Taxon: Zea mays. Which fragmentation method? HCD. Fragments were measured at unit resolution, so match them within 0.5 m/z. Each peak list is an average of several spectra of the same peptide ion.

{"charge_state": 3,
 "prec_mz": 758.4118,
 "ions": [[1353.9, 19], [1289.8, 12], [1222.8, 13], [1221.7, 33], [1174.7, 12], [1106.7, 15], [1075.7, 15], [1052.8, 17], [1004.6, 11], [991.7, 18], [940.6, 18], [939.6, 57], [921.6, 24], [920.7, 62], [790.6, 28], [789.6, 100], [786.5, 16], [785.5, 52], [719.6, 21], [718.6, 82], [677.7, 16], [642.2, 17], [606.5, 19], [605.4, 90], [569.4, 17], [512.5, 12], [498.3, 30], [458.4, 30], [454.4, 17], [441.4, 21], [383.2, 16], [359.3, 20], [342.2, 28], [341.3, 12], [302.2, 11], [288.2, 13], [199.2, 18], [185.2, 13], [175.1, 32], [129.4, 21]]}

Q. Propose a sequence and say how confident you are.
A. KVIIDTDPGIDDAMAIFVALR 0.99

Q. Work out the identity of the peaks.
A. 789.6 y7; 605.4 y5; 718.6 y6; 920.7 y8; 939.6 b9; 785.5 b7; 1221.7 y11; 175.1 y1; 458.4 y4; 790.6 y7 isotope; 342.2 y3-NH3; 441.4 y4-NH3; 719.6 y6 isotope; 359.3 y3; 606.5 y5 isotope; 1353.9 b13; 940.6 b9 isotope; 991.7 y9; 1052.8 b10; 642.2 b12++; 454.4 b4; 569.4 b5; 677.7 b13++; 786.5 b7 isotope; 1106.7 y10; 1222.8 y11 isotope; 288.2 y2; 341.3 b3

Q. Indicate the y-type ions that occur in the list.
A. y1, y2, y3, y4, y5, y6, y7, y8, y9, y10 and y11.

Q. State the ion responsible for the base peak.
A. It is y7 at m/z 789.6: the last 7 residues (AIFVALR), charge 1+.